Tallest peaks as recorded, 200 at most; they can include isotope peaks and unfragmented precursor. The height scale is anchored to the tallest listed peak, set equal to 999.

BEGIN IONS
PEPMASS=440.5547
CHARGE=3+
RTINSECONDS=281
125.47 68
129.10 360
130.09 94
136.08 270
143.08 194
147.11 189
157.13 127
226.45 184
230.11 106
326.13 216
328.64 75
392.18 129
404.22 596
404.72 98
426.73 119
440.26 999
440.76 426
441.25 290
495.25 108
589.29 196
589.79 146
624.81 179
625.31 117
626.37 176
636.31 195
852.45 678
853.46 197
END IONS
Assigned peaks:
- y1 +K, 147.11
- y5, 626.37
- y7 +PE, 852.45
- y7^2+, 426.73
- y10^2+ +MGH, 589.29
- y11^2+ +A, 624.81
- b2 +AA, 143.08
- y1-18, 129.10
- y1-17, 130.09
- MGH internal, 326.13
- y10^2+ 13C, 589.79
- y11^2+ 13C, 625.31
- y7 13C, 853.46
Peptide: AAMGHPEPERPK (near certain)
Theoretical neutral mass: 1318.6452 Da | Precursor error: -2.2 ppm | Matched intensity: 44% | Backbone bonds with an ion: 5 of 11 | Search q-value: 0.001 | Neutral mass: 1318.642 Da

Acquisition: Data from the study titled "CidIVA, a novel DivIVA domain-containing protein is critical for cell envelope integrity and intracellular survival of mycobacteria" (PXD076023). Conditions of this sample: organism: Mycobacterium smegmatis; material: cell lysate immunoprecipitate; treatment: anti-FLAG pull-down; time: 12 h growth. Protein digestion was performed with trypsin. These are HCD spectra acquired on orbitrap.